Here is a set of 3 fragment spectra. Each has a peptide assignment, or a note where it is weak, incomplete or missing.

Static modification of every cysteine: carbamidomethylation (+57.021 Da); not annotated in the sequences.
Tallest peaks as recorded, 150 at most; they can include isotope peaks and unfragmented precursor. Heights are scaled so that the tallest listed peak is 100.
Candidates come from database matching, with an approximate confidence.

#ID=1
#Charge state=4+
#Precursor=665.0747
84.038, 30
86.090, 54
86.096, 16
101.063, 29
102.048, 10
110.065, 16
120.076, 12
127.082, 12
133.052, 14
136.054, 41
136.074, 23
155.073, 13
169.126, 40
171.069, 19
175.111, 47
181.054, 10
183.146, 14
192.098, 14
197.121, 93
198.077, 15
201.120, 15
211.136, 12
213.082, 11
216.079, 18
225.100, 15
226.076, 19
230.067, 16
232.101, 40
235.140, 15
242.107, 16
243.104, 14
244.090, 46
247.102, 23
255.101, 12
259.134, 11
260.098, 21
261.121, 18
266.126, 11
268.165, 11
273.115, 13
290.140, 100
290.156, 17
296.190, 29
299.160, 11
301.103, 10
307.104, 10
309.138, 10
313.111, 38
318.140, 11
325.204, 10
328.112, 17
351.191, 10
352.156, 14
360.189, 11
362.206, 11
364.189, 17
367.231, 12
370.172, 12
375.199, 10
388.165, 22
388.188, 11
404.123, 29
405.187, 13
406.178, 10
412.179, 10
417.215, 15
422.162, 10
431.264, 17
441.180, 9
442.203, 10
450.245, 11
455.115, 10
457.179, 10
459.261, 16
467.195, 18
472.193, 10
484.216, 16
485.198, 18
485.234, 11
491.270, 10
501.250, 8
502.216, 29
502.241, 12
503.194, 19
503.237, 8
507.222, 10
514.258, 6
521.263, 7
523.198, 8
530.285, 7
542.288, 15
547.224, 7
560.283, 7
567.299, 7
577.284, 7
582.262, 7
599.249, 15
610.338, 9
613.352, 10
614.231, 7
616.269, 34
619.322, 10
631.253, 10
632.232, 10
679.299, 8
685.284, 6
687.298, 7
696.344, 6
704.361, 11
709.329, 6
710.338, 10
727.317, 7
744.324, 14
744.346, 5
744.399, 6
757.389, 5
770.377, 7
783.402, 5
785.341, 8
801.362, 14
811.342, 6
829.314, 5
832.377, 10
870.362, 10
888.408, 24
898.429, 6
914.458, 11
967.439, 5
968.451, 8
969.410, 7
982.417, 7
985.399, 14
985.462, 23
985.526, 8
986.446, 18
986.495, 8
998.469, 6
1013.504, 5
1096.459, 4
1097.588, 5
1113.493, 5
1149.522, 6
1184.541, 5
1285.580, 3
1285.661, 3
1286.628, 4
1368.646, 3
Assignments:
ion	m/z
y4	502.216
y5	616.269
y10	1113.493
y11	1184.541
y12	1285.580
b2	244.090
b3	404.123
b4	503.194
b5	631.253
b6	744.324
b7	801.362
b8	914.458
y2-17	273.115
y4-18	484.216
y4-17	485.198
y4-17^2	243.104
y5-17	599.249
y8-18	870.362
y9-18	967.439
y10-17	1096.459
b5-17	614.231
b6-17	727.317
imm(L/I)	86.096
imm(Y)	136.074
Candidate peptides:
1. N[+0.9840]QCVQLGIPVVYTAQPGSQNPDDR: 80%
2. NQ[+0.9840]CVQLGIPVVYTAQPGSQNPDDR: 10%
The site of the modification is ambiguous.

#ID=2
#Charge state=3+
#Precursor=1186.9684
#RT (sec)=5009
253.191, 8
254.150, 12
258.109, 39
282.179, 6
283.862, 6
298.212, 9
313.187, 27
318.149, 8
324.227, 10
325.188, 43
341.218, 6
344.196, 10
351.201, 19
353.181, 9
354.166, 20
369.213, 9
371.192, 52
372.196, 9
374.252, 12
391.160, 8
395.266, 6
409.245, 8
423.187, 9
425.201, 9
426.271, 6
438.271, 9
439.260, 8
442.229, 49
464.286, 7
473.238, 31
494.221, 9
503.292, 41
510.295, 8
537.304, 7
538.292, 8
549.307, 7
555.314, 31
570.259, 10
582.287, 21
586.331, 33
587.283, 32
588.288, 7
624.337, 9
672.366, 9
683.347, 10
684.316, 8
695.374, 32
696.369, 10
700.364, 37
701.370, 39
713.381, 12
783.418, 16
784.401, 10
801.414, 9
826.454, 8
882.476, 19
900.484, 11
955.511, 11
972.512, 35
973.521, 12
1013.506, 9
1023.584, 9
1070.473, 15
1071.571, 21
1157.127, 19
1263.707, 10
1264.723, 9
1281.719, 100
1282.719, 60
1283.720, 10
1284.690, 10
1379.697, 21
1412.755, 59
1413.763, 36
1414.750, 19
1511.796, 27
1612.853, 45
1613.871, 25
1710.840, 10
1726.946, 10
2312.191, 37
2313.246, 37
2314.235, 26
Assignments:
ion	m/z
y3	374.252
y4	503.292
y5	684.316
y9	1070.473
y12	1379.697
y15	1710.840
b3	298.212
b4	426.271
b5	555.314
b8	826.454
y5-98	586.331
y6-98	701.370
y6-18^2	391.160
y9-98	972.512
y10-98	1071.571
y12-98	1281.719
y13-98	1412.755
y14-98	1511.796
y15-98	1612.853
y21-98	2312.191
b4-17	409.245
b5-18	537.304
b5-17	538.292
internal-QE	258.109
internal-APL	282.179
internal-ALQ	313.187
internal-PLI	324.227
internal-PVF	344.196
internal-LQE-18	353.181
internal-LSAP	369.213
internal-LQE	371.192
internal-APLI	395.266
internal-ALQE	442.229
internal-PVFE	473.238
internal-PVFEN	587.283
internal-PVFENI	700.364
internal-LQE isotope	372.196
internal-PVFEN isotope	588.288
y9-98 isotope	973.521
y12-98 isotope	1282.719
y12-98 2nd isotope	1283.720
y13-98 isotope	1413.763
Candidate peptides:
1. IALQELSAPLIPVFENITVMPLVGTIDT[+79.9663]ERAK: 90%
Molecular formula: C158H265N38O50PS
Precursor error: +0.4 ppm

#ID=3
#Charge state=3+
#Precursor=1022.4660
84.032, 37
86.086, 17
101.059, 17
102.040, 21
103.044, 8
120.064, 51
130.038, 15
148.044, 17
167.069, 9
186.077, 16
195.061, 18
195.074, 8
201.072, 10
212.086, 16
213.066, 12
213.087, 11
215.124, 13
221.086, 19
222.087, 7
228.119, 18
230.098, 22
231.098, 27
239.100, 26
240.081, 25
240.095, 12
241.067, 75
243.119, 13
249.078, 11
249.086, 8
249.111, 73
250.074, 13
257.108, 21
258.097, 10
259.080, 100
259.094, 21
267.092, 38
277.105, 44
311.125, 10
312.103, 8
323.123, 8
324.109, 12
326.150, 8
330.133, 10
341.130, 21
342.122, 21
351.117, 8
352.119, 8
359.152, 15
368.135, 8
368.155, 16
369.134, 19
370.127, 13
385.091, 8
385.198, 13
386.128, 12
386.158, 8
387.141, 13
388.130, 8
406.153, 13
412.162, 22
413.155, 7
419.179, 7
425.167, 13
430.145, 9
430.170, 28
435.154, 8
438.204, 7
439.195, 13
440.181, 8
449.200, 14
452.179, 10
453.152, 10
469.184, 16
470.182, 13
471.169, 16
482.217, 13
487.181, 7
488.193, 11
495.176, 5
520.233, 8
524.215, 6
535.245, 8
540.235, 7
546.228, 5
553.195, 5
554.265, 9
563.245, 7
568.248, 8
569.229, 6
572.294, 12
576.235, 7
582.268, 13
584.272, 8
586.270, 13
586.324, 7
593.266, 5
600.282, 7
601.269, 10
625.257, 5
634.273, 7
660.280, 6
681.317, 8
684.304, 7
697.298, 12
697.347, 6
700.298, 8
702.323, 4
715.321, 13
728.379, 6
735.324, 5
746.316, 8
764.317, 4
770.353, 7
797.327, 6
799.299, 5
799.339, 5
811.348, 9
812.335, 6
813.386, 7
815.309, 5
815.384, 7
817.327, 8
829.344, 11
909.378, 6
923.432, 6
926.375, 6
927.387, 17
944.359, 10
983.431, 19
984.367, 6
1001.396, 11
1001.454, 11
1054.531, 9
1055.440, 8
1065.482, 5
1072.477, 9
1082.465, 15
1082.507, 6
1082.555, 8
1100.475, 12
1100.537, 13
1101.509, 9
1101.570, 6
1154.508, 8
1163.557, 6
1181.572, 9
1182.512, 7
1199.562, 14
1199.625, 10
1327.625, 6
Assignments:
ion	m/z
y2	277.105
b3	430.170
b5	600.282
b7	829.344
b8	944.359
b9	1001.396
b10	1100.475
y2-18	259.094
y3-18	406.153
b3-18	412.162
b4-18	469.184
b5-18	582.268
b6-18	697.298
b7-18	811.348
b7-17	812.335
b8-18	926.375
b9-17	984.367
b10-18	1082.465
b11-17	1182.512
Candidate peptides:
1. EHYGLDNN[+0.9840]GVVQQQAEETQEELEFEE: 60%

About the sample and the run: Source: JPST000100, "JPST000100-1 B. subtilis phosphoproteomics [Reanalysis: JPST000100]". In terms of species, the sample is from Bacillus subtilis. The digest was prepared with trypsin. The peptides were measured on TripleTOF 5600.